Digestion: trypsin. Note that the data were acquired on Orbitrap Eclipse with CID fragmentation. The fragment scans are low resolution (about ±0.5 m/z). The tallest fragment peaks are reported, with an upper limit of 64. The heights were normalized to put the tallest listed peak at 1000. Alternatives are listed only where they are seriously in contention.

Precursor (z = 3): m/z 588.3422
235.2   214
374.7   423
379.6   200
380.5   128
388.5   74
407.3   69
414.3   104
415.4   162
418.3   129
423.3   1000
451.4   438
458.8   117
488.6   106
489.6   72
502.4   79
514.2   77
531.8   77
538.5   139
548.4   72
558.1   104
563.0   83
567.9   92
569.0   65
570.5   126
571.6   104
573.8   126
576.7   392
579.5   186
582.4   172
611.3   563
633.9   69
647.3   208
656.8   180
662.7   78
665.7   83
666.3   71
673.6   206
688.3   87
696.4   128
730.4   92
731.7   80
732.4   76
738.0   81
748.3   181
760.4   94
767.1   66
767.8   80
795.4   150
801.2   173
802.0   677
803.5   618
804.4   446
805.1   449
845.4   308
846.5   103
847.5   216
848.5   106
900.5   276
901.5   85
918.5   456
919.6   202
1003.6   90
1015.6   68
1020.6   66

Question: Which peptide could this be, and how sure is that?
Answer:
1. (tmtpro)-ITQLSAPHC(cam)K(tmtpro) [0.99]

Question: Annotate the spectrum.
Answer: y1 at 451.4, y2 at 611.3, y3 at 748.3, y3 2+ at 374.7, y4 at 845.4, y4 2+ at 423.3, y5 2+ at 458.8, y6 at 1003.6, y6 2+ at 502.4, y9 2+ at 673.6, b1 at 418.3, b3 at 647.3, b4 at 760.4, b5 at 847.5, b6 at 918.5, b7 at 1015.6, b8 2+ at 576.7, b9 2+ at 656.8, y3-H2O at 730.4, b5-H2O 2+ at 415.4, b6-H2O at 900.5, b8-H2O 2+ at 567.9, parent-H2O 3+ at 582.4, y4 isotope at 846.5, b5 isotope at 848.5, b6-H2O isotope at 901.5, b6 isotope at 919.6